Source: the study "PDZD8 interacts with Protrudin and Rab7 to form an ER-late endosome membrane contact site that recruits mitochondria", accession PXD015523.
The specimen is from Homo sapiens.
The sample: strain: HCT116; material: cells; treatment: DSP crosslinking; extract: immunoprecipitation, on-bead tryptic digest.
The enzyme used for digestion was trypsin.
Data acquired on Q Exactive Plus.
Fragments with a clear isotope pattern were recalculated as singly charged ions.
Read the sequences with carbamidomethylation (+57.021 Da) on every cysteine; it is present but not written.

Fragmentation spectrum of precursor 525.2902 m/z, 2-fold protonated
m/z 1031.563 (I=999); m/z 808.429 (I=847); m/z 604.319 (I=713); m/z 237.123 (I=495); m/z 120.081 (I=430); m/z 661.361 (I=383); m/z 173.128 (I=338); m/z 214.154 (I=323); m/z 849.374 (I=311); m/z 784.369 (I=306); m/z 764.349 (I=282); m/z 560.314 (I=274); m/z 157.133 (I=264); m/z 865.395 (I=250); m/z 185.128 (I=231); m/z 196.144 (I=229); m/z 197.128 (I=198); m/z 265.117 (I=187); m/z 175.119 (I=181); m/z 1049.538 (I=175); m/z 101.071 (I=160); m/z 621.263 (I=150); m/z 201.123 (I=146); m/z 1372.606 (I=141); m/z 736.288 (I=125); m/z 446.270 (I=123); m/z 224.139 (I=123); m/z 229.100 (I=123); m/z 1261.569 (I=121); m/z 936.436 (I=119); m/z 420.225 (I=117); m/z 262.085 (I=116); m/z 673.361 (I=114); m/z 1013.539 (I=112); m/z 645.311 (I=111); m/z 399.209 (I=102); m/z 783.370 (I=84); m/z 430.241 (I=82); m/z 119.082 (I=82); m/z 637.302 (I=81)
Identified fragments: 175.119 y1 | 446.270 y4 | 560.314 y5 | 661.361 y6 | 808.429 y7 | 224.139 b2-H2O | 101.071 a1 | 214.154 a2 | 120.081 immonium F
Assignment: QIFTNTVAR [0.99]
Chemical formula: C46H76N14O14
Monoisotopic mass: 1048.5665 Da
Precursor error: -0.7 ppm
Protein's organism: Homo sapiens